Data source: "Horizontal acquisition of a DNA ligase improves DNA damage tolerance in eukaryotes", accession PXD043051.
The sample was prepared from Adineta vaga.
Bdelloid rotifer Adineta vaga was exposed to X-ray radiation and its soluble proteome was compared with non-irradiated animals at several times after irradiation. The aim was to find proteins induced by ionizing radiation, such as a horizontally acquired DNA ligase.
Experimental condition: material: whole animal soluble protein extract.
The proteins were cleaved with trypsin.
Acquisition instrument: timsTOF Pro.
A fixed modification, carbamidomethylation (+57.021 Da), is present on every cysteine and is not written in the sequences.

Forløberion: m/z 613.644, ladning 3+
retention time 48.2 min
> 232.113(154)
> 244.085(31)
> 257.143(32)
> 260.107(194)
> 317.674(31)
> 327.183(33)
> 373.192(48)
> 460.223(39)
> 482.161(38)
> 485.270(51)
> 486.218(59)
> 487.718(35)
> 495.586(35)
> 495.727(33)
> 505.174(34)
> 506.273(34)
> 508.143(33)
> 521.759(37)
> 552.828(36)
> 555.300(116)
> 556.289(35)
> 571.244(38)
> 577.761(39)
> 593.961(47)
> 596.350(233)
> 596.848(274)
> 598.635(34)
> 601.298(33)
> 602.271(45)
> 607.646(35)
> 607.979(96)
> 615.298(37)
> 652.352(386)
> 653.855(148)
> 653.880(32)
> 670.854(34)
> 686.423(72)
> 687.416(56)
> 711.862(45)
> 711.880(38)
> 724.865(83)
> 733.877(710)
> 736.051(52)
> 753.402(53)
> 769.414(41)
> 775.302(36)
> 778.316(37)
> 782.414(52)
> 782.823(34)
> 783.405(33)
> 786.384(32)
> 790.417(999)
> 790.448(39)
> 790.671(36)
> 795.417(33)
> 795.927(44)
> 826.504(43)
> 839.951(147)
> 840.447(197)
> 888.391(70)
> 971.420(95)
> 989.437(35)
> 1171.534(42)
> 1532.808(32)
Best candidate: CVICDSYVRPTTLVR, very high, 99%
Mods: only the fixed ones | Elemental formula: C78H131N23O24S2 | Theoretical neutral mass: 1837.9179 Da
Labelled peaks: a2 = 232.113, b2 = 260.107, b3 = 373.192, SYVR internal = 506.273, y9^2 = 552.828, y10^2 = 596.350, y10^2 13C = 596.848, parent-18^3 = 607.646, parent-17^3 = 607.979, y11^2 = 653.855, y6 = 686.423, y12-18^2 = 724.865, y12^2 = 733.877, y13^2 = 790.417, y14^2 = 839.951, y14^2 13C = 840.447